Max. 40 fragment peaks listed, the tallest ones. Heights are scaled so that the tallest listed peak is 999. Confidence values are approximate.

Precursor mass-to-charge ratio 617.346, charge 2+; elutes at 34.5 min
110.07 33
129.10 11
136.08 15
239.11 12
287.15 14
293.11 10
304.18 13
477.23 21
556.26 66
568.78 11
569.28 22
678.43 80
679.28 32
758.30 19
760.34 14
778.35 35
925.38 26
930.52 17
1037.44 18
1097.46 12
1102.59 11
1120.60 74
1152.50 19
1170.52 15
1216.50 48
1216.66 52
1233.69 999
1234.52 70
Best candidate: FRHDKRVYL - 90%
Elemental formula: C57H88N18O13; Theoretical neutral mass: 1232.6778 Da; Share of listed intensity explained: 71%; Backbone bonds with an ion: 3 of 8; Protein's organism: Homo sapiens; Precursor neutral mass: 1232.677 Da
Annotation: 110.07 (H immonium), 136.08 (Y immonium), 287.15 (b2-NH3), 304.18 (b2), 556.26 (b4), 678.43 (y5), 930.52 (y7), 1102.59 (b8), 1233.69 (precursor)

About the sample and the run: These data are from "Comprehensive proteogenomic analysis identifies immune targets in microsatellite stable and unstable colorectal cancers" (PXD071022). Sample from Homo sapiens. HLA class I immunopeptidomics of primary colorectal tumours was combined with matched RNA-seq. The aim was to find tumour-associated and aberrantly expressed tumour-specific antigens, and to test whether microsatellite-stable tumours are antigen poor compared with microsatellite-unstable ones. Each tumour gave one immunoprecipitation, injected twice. Experimental condition: material: primary tumor tissue (colon); clinical group: colorectal adenocarcinoma; extract: HLA class I peptides (W6/32 immunoprecipitation). Digestion protocol: none (no protease). Spectrometer: Orbitrap Ascend.